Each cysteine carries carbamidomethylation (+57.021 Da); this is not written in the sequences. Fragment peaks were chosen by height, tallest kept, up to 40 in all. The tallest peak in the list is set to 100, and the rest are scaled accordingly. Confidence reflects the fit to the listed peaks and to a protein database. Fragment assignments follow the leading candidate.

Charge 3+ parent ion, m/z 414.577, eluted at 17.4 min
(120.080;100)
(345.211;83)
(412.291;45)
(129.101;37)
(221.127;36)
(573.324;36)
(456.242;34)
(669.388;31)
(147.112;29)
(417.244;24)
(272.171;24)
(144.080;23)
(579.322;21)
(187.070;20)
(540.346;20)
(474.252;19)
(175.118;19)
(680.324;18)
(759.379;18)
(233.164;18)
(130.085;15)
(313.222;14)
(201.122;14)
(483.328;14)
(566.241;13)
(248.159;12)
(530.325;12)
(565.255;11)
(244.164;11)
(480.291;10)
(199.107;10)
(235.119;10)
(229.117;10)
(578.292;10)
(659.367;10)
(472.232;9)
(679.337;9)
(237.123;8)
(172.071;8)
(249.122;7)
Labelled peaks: 147.112 y1 +K; 248.159 y2 +T; 345.211 y3 +P; 474.252 y4 +E; 573.324 y5 +V; 759.379 y7 +GE; 313.222 b3 +KAI; 412.291 b4 +V; 483.328 b5 +A; 540.346 b6 +G; 669.388 b7 +E; 129.101 y1-H2O; 130.085 y1-NH3; 456.242 y4-H2O; 229.117 y4-NH3^2; 233.164 b5-H2O^2; 187.070 internal GE; 199.107 internal PT
Matches:
1) KAIVAGEVEPTK [probable]
Formula: C55H96N14O18; Theoretical neutral mass: 1240.7027 Da; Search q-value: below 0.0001; Measured neutral mass: 1240.709 Da

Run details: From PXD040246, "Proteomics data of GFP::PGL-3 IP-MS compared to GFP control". The material is from Caenorhabditis elegans. Experimental condition: material: embryos; treatment: heat stress (26 °C); extract: GFP-Trap immunoprecipitation. Digestion protease: trypsin. Acquisition: HCD on Orbitrap Exploris 480.